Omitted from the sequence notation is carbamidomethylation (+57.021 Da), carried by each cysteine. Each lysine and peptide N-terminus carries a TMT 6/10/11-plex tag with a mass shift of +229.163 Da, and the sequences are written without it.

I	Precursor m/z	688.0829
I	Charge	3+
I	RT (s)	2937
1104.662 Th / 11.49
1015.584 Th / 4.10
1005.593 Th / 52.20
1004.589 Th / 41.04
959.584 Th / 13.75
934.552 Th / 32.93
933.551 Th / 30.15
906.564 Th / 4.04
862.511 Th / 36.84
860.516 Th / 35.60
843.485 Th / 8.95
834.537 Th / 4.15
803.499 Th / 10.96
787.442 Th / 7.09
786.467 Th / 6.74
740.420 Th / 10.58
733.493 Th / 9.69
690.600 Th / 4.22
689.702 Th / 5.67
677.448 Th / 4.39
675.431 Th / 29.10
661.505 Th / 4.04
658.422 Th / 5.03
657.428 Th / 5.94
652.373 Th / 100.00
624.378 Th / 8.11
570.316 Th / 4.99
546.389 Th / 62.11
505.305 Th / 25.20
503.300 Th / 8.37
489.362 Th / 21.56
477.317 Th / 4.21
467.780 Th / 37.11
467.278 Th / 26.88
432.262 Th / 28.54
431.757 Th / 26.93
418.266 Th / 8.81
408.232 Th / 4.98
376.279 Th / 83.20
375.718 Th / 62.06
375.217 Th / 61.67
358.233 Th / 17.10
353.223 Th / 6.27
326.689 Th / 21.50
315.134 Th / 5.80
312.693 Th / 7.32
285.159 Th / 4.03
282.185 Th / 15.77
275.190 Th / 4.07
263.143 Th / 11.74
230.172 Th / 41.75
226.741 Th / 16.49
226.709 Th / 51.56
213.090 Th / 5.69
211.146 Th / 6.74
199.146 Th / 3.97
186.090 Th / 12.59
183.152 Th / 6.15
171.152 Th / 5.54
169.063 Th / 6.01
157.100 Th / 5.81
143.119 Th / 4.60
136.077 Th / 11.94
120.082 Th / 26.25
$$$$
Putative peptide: QFFPLAAVVGQEGIK - very strong
Modified residues: only the fixed ones
Elemental formula: C92[13C]8H158N20[15N]2O24
Monoisotopic mass: 2061.2028 Da
Intensity explained: 57%
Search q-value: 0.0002
Measured neutral mass: 2061.227 Da
Order taken from the database: P4-L5
Peaks accounted for: 120.082 immonium F | 157.100 int(VG) | 171.152 int(VV-CO) | 183.152 int(PL-CO) | 186.090 int(GQ) | 199.146 int(VV) | 211.146 int(PL) | 230.172 cleaved tag | 282.185 int(PLA) | 285.159 int(VGQ) | 315.134 int(GQE) | 353.223 int(PLAA) | 358.233 b_1 | 376.279 y_1 | 489.362 y_2 | 505.305 b_2 | 546.389 y_3 | 624.378 a_3 | 652.373 b_3 | 657.428 y_4-H2O | 658.422 y_4-H2O 13C | 675.431 y_4 | 786.467 y_5-NH3 | 803.499 y_5 | 843.485 y_6-NH3 | 860.516 y_6 | 862.511 b_5 | 933.551 b_6 | 934.552 b_6 13C | 959.584 y_7 | 1004.589 b_7

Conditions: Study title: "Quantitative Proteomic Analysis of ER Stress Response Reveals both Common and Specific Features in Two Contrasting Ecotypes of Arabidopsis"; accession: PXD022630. This sample is of Arabidopsis thaliana origin. For digestion, trypsin was used. Recorded with HCD fragmentation (instrument: Q Exactive).